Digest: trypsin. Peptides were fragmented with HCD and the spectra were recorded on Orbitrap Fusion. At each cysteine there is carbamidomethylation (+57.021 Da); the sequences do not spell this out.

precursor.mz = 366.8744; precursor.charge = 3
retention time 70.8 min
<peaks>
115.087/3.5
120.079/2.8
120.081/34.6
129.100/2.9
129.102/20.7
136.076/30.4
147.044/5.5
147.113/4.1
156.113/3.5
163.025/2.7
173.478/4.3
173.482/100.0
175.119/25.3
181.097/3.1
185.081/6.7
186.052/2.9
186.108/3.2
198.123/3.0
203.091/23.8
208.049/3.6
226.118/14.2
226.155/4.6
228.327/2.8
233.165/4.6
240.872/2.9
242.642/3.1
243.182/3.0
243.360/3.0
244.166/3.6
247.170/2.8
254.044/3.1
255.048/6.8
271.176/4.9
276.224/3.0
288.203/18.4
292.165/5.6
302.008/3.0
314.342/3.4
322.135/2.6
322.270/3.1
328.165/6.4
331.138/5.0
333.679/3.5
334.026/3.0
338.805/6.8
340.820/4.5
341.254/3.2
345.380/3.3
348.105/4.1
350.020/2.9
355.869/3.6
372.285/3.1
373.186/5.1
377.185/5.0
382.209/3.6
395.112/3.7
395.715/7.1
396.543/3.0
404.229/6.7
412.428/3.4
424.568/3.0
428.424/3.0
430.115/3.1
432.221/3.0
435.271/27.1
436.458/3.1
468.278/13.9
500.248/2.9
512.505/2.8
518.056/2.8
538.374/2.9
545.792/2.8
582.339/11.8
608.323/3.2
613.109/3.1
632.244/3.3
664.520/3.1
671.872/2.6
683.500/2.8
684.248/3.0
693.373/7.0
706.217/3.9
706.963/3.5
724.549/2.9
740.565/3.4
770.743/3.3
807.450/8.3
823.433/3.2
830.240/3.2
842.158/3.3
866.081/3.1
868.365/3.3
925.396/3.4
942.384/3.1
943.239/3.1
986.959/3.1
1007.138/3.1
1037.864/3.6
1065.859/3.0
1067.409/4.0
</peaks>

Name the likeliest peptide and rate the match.
YKPQFFIR (0.99)

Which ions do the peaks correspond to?
175.119 y1
288.203 y2
435.271 y3
582.339 y4
807.450 y6
404.229 y6^2
468.278 y7^2
292.165 b2
271.176 y2-NH3
693.373 y5-NH3
395.715 y6-NH3^2
186.108 b3-H2O^2
500.248 b4-NH3
373.186 int. PQF
120.081 imm(F)
136.076 imm(Y)

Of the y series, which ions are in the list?
y1, y2, y3, y4, y6 and y7.

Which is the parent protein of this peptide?
Elongation factor Tu (CHLRE_06g259150v5, A0A2K3DML6), residues 378 to 385.